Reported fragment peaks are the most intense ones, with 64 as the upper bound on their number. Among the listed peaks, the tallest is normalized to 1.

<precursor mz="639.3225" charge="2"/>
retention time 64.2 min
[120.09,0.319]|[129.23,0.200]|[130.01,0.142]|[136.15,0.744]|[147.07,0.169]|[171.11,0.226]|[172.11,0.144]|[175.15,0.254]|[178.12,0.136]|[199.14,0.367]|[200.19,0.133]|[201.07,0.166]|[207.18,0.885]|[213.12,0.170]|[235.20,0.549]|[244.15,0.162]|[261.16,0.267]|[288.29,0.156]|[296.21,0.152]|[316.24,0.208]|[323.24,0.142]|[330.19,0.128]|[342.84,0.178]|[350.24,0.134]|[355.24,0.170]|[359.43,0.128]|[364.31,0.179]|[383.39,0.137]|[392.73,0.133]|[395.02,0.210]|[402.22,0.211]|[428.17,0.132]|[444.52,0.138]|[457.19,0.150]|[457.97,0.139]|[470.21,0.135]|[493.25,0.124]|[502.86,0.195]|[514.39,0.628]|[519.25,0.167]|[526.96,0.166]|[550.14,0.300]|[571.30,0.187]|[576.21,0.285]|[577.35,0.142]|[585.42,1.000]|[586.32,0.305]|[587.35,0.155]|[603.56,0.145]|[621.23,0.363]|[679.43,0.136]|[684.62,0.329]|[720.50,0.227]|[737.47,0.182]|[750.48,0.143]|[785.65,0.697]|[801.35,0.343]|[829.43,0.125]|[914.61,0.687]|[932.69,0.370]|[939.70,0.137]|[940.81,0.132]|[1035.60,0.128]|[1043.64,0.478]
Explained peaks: 585.42 = y(5), 207.18 = a(2), 785.65 = y(7), 914.61 = y(8), 514.39 = y(4), 235.20 = b(2), 1043.64 = y(9), 684.62 = y(6), 120.09 = imm(F), 586.32 = y(5) isotope, 175.15 = y(1), 364.31 = b(3), 342.84 = y(6)²⁺, 288.29 = y(2), 493.25 = b(4)
Peptide call: SFEETVAPELR - confident
Calculated monoisotopic mass: 1276.6299 Da
Error: +0.4 ppm
Explained intensity: 42%
Bond coverage: 8 of 10
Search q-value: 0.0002
Source protein: Thioredoxin-like fold domain-containing protein (DR_0753, Q9RWB6)
Location: 109-119
Organism: Deinococcus radiodurans
Precursor neutral mass: 1276.630 Da
Order taken from the database: S1-F2, P8-E9

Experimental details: For digestion, trypsin was used. Fragmentation | HCD. Low-resolution MS/MS; allow 0.5 m/z on fragment masses.